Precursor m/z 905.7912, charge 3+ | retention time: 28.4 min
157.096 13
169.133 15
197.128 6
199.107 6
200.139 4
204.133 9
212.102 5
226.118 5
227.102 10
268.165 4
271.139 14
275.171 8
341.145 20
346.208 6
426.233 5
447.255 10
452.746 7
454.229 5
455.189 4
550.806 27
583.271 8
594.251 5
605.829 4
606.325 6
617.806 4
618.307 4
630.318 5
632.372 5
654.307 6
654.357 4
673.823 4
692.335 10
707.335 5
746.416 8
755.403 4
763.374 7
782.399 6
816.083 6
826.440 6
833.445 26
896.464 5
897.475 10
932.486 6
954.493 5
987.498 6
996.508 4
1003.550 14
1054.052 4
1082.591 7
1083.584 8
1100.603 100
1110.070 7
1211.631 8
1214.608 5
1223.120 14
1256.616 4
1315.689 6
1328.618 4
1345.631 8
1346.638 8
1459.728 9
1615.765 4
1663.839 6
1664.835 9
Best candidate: GVNPENLEAKGFGSSQPVASNK[Carbamidomethyl]TAAGK - probable
Modifications: carbamidomethylation on K22 | Molecular formula: C115H187N35O41 | Calculated monoisotopic mass: 2714.3624 Da | Mass error: -3.9 ppm | Explained intensity: 82% | Backbone bonds with an ion: 18 of 26 | Protein match: OmpA/MotB domain protein (Fjoh_0697, A5FM39) | Measured neutral mass: 2714.352 Da | Order not fixed by the main ion series: G1-V2, P4-E5, N6-L7, E8-A9, G11-F12, G13-S14, S15-Q16, G26-K27
Peak labels: 157.10 = b2; 169.13 = internal-PV-CO; 197.13 = internal-PV; 199.11 = internal-PE-CO; 200.14 = internal-AK; 204.13 = y2; 212.10 = internal-NP; 226.12 = internal-QP; 227.10 = internal-PE; 268.17 = internal-PVA; 271.14 = b3; 275.17 = y3; 341.15 = internal-NPE; 346.21 = y4; 447.26 = y5; 452.75 = y9(2+); 454.23 = internal-PENL; 455.19 = internal-NPEN; 550.81 = y11(2+); 583.27 = internal-PENLE; 594.25 = b6-NH3; 605.83 = y12-H2O(2+); 606.33 = y12-NH3(2+); 632.37 = y6; 654.31 = internal-PENLEA; 654.36 = internal-PVASNK[Carbamidomethyl]; 692.34 = b14-NH3(2+); 707.34 = b7-NH3; 746.42 = y7; 833.45 = y8; 896.46 = y18(2+); 987.50 = y20-H2O(2+); 996.51 = y20(2+); 1003.55 = y10; 1082.59 = y11-H2O; 1083.58 = y11-NH3; 1100.60 = y11; 1110.07 = y22(2+); 1211.63 = y12-NH3; 1214.61 = y24-NH3(2+); 1223.12 = y24(2+); 1256.62 = b12; 1315.69 = y13; 1615.77 = b16; 1663.84 = y17; 1664.84 = y17+i

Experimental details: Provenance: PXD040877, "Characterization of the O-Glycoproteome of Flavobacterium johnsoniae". Species: Flavobacterium johnsoniae UW101. The sample: strain: UW101; extract: SDS-PAGE gel bands, trypsin digest. The digest was prepared with trypsin. Acquisition instrument: Orbitrap Fusion Lumos.